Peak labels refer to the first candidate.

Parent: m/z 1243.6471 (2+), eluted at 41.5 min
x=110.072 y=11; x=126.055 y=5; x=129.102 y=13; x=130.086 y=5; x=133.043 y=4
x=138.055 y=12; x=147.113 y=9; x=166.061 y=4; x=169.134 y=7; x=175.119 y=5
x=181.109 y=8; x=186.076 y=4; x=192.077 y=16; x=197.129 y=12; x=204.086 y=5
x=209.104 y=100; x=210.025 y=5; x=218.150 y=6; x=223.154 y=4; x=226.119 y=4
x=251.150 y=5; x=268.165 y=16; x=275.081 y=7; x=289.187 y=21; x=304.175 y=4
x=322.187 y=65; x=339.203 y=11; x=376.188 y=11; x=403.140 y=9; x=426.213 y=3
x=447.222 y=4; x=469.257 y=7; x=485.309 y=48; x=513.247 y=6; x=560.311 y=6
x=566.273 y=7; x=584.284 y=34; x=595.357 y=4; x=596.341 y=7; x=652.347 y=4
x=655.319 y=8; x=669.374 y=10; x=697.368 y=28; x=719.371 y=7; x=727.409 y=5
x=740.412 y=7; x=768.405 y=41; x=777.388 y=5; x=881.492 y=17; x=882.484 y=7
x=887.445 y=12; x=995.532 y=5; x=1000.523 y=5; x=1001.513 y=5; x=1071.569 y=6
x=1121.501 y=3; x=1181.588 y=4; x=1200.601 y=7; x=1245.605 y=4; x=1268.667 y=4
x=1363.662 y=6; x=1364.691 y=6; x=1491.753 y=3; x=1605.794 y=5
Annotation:
y1 +K: 147.113
y2 +A: 218.150
y3 +A: 289.187
y5 +PV: 485.309
y7 +NQ: 727.409
y8 +C(cam): 887.445
y9 +I: 1000.523
y10 +A: 1071.569
y11 +E: 1200.601
y12 +Y: 1363.662
y13 +K: 1491.753
y14 +N: 1605.794
b2 +AH: 209.104
b3 +I: 322.187
b4 +F: 469.257
b5 +D: 584.284
b6 +L: 697.368
b7 +A: 768.405
b8 +I: 881.492
b9 +N: 995.532
y1-H2O: 129.102
y1-NH3: 130.086
y6-NH3: 596.341
b3-H2O: 304.175
b5-H2O: 566.273
b11-H2O: 1268.667
a2: 181.109
a6: 669.374
a7: 740.412
int PV-CO: 169.134
int PV: 197.129
int HI-CO: 223.154
int QP: 226.119
int HI: 251.150
int PVA: 268.165
int C(cam)N: 275.081
int PVAA: 339.203
int IFD: 376.188
int C(cam)NQ: 403.140
int FDLA: 447.222
int HIFD: 513.247
immonium H: 110.072
immonium C(cam): 133.043
Leading candidate: AHIFDLAINKYEAIC(cam)NQPVAAK
Probability correct: 99%
Modifications: carbamidomethylation on C15
Chemical formula: C112H176N30O32S
Theoretical neutral mass: 2485.2788 Da
Precursor error: +0.4 ppm
Matched intensity: 83%
Bond coverage: 18 of 21
From protein: Dynein axonemal intermediate chain 1 (DNAI1, Q9UI46)
Protein positions: 607-628
Taxon: Homo sapiens
Precursor neutral mass: 2485.280 Da

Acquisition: Species: Homo sapiens. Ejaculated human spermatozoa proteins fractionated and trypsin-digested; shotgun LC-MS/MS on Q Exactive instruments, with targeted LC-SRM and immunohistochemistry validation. Recorded for this sample: material: ejaculated spermatozoa. Digested with trypsin. Fragmentation was carried out by HCD.